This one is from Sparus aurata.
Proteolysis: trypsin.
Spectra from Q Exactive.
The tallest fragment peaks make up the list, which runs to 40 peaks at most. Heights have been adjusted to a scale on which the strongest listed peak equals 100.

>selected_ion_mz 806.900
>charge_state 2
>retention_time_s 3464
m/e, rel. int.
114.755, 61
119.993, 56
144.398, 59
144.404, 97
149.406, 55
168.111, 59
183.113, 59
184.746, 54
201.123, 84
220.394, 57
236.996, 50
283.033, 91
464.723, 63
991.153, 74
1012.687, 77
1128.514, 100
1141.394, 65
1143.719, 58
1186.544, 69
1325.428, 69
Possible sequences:
1. VTVQGSEM[Oxidation]GAYEVVK: 60%
2. something else: 40%
Interpreted peaks: b2-H2O+ = 183.113 | b2+ = 201.123 | y10+ = 1128.514